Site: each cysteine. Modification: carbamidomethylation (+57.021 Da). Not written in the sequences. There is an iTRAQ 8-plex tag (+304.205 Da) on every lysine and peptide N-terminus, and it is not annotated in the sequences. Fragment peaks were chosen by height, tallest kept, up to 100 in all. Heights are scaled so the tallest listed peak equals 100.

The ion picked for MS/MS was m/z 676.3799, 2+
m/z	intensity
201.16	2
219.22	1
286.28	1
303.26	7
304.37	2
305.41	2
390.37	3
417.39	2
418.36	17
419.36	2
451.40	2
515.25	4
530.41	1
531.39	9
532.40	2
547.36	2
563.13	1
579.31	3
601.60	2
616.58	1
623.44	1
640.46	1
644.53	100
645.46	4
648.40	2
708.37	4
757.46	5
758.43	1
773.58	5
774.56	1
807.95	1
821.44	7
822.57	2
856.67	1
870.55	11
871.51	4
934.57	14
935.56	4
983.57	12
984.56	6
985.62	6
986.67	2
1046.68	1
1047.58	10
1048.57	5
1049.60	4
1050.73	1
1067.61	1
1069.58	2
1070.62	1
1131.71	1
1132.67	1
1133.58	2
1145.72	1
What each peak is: 303.26 = y2 +QR | 579.31 = y4 +M(ox)E | 708.37 = y5 +E | 821.44 = y6 +I | 934.57 = y7 +L | 418.36 = b1 +L | 531.39 = b2 +L | 644.53 = b3 +I | 773.58 = b4 +E | 1049.60 = b6 +M(ox)E | 390.37 = a1 | 419.36 = b1+i | 532.40 = b2+i | 645.46 = b3+i | 774.56 = b4+i | 822.57 = y6+i | 935.56 = y7+i | 1050.73 = b6+i
Best hit: LLIEM(ox)EQR
Estimated confidence: near certain, 99%
Molecular formula: C51[13C]7H102N15[15N]O18S
Error: -2.3 ppm
Intensity explained: 65%
Backbone bonds with an ion: 5 of 7
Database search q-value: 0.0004
Source protein: Creatine kinase B-type (Ckb, P07335)
Position in protein: 359-366
Order not shown by the fragments: M5-E6, Q7-R8

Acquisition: Biological source: Rattus rattus. Digested with trypsin. Acquisition details: instrument LTQ Orbitrap Velos, fragmentation CID. Expect fragment mass errors of up to 0.5 m/z.